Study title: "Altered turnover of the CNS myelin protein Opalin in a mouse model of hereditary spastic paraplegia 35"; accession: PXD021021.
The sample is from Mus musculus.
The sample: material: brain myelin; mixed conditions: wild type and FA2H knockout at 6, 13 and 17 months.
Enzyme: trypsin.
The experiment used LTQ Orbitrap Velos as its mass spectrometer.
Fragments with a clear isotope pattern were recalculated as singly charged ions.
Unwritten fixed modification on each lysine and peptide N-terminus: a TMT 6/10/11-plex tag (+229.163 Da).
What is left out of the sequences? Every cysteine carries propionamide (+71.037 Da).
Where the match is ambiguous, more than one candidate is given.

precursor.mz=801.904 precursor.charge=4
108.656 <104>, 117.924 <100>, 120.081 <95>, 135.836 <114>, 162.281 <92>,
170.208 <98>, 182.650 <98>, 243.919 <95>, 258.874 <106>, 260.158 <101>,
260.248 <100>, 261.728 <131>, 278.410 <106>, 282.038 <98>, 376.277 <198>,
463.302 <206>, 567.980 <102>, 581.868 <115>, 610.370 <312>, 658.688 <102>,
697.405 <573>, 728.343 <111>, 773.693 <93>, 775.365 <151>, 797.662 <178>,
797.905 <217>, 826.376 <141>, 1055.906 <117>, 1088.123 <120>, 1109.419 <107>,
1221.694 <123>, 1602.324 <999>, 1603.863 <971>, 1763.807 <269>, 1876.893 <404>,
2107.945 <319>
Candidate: ADQELM[+15.9949]TYSHDNIICGITSVSFSK (0.90)
Mods: oxidation on M6; Chemical formula: C133[13C]8H224N32[15N]2O46S2; Calculated monoisotopic mass: 3203.5884 Da; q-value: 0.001; Protein: Guanine nucleotide-binding protein G(I)/G(S)/G(T) subunit beta-1 (Gnb1, P62874); Position in protein: 257-280; Neutral mass: 3203.587 Da; Residues the ladder does not order: A1-I13, C15-G16, I17-V20
Assigned peaks: 697.405 = y4; 1876.893 = b14; 2107.945 = b16; 610.370 = y3; 1763.807 = b13; 463.302 = y2; 376.277 = y1; 797.662 = prec-NH3++++; 120.081 = imm. F